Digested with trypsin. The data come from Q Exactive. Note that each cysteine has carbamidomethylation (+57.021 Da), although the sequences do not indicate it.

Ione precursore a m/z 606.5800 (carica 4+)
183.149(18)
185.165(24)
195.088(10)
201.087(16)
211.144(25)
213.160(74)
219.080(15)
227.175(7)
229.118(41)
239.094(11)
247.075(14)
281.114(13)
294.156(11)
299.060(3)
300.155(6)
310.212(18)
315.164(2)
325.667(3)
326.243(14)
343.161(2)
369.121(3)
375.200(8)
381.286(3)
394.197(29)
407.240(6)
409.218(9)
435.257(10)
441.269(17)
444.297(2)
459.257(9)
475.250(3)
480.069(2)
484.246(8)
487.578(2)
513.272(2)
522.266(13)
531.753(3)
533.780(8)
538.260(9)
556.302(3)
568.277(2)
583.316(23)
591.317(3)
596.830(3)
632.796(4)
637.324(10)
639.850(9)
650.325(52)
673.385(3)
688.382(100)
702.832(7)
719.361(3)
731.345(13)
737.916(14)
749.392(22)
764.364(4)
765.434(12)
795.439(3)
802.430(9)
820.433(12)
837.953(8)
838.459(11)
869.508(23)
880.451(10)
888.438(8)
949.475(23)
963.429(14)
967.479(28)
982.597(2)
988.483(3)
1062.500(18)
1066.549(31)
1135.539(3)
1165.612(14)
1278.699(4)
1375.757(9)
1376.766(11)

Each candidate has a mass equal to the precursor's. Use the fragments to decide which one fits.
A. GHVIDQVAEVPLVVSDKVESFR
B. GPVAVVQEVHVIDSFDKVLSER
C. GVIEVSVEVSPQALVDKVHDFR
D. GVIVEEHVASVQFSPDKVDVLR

Select A (GHVIDQVAEVPLVVSDKVESFR). b and y ions that find a matching peak: 28 for A, 0 for B, 0 for C and 0 for D.

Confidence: 99%
Ion assignments:
- y3, 409.218
- y4, 538.260
- y5, 637.324
- y7, 880.451
- y8, 967.479
- y8²⁺, 484.246
- y9, 1066.549
- y9²⁺, 533.780
- y10, 1165.612
- y10²⁺, 583.316
- y11, 1278.699
- y11²⁺, 639.850
- y12, 1375.757
- y12²⁺, 688.382
- y12³⁺, 459.257
- y13²⁺, 737.916
- y14²⁺, 802.430
- y15²⁺, 837.953
- b2, 195.088
- b3, 294.156
- b4, 407.240
- b5, 522.266
- b6, 650.325
- b6²⁺, 325.667
- b7, 749.392
- b7²⁺, 375.200
- b8, 820.433
- b9, 949.475
- int(PL-CO), 183.149
- int(VI-CO), 185.165
- int(AE), 201.087
- int(PL), 211.144
- int(VI), 213.160
- int(ID), 229.118
- int(VAE), 300.155
- int(VPL), 310.212
- int(DQV), 343.161
- y15²⁺ M+1, 838.459
- y12 M+1, 1376.766